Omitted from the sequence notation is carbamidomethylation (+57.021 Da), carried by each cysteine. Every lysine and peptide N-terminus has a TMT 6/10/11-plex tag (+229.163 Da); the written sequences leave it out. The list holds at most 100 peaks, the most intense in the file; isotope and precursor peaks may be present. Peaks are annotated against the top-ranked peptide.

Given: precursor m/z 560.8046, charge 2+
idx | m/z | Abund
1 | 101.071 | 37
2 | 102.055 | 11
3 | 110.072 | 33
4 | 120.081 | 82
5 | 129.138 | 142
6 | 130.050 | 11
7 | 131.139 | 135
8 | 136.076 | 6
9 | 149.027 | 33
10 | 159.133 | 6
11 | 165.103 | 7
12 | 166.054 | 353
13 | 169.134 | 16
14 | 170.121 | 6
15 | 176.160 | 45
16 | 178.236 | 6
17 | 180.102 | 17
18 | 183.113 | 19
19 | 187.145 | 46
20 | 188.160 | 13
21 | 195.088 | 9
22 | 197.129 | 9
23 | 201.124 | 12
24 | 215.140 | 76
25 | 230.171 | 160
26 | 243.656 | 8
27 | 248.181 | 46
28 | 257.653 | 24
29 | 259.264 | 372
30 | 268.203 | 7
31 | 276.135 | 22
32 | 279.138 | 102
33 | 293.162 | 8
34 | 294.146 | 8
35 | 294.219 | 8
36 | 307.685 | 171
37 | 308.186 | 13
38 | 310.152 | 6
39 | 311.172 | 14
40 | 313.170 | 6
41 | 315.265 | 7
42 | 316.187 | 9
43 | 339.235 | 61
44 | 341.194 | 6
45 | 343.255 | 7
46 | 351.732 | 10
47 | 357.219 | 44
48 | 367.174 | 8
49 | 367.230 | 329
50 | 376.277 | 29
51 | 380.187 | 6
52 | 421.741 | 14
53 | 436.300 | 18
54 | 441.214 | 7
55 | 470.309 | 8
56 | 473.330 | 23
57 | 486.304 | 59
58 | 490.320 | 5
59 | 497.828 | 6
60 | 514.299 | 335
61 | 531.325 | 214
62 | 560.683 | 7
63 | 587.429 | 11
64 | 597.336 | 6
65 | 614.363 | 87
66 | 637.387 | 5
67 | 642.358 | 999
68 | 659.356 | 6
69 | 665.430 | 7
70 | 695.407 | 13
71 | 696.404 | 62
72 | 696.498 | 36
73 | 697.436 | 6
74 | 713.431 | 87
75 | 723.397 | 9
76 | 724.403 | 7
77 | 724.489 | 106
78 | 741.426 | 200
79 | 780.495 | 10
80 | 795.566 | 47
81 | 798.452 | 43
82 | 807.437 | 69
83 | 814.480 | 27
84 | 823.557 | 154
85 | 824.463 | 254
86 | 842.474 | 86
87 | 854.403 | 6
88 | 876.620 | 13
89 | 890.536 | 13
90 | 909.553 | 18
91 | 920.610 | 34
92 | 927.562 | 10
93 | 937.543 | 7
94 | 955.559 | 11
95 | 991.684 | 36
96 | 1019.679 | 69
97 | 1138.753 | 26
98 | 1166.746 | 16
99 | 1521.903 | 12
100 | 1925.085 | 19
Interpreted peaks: y1 = 166.054 | y2 = 279.138 | y3 = 380.187 | b1 = 367.230 | b2 = 514.299 | b3 = 642.358 | b4 = 741.426 | b5 = 842.474 | b5 2+ = 421.741 | b6 = 955.559 | y1-CH4SO = 102.055 | y2-CH4SO = 215.140 | y3-CH4SO = 316.187 | b5-H2O = 824.463 | b6-H2O = 937.543 | a1 = 339.235 | a2 = 486.304 | a3 = 614.363 | a4 = 713.431 | a5 = 814.480 | a6 = 927.562 | internal VT-H2O = 183.113 | internal VT = 201.124 | internal FQ = 276.135 | immonium Q = 101.071 | immonium H = 110.072 | immonium F = 120.081 | tag ion = 230.171 | reporter ion = 129.138 | reporter ion = 131.139
Putative peptide: HFQVTLM(ox)
P(correct): 99%
PTMs: oxidation on M7
Precursor error: -0.3 ppm
Backbone bonds with an ion: 6 of 6
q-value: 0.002
Protein's organism: Bacillus subtilis
Measured neutral mass: 1119.595 Da
Order not shown by the fragments: none

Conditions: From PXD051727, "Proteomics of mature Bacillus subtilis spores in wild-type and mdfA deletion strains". The sample derives from Bacillus subtilis PY79. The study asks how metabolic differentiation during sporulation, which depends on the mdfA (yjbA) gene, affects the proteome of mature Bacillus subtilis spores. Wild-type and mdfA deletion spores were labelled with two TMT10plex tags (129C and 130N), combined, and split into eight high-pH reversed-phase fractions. Recorded for this sample: strain: PY79; material: mature spores; extract: high pH reversed-phase peptide fraction; fraction: 5. Enzyme: trypsin. The experiment used Orbitrap Fusion as its mass spectrometer.